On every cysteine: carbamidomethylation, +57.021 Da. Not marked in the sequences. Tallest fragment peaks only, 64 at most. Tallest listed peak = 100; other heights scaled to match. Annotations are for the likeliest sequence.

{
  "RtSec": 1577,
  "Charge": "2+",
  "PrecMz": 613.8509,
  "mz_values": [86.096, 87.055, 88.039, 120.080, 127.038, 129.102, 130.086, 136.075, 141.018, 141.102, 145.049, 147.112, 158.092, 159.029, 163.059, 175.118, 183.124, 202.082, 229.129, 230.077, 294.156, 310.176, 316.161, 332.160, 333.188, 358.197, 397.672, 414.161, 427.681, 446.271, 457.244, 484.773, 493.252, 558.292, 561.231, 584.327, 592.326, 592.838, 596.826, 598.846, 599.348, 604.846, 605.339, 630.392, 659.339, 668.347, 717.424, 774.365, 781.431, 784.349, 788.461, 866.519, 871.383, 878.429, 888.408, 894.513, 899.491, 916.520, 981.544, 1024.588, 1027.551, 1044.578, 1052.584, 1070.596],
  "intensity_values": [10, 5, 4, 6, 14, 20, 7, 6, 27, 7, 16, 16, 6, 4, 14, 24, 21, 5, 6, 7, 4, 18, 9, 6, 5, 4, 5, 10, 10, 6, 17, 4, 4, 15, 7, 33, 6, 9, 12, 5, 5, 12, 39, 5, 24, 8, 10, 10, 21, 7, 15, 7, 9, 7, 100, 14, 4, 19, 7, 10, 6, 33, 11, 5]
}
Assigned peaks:
175.118: y1
333.188: y3
446.271: y4
630.392: y6
717.424: y7
788.461: y8
916.520: y9
1044.578: y10
183.124: b1
668.347: b6
781.431: b7
894.513: b8
981.544: b9
1052.584: b10
158.092: y1-NH3
229.129: y2-NH3
316.161: y3-NH3
899.491: y9-NH3
1027.551: y10-NH3
294.156: b2-NH3
493.252: b4-NH3
866.519: a8
1024.588: a10
604.846: prec-H2O 2+
605.339: prec-NH3 2+
86.096: immonium L/I
Match: [Delta:H(2)C(2)]-RQQASAIISAR [85%]
Modifications: an acetaldehyde adduct on the N-terminus | Error: -1.5 ppm | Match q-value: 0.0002

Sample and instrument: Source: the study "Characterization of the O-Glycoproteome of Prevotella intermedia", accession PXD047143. Organism of origin: Prevotella intermedia ATCC 25611 = DSM 20706. Experimental condition: strain: ATCC 25611. The sample was digested using trypsin. What were the spectra measured on? Orbitrap Fusion Lumos.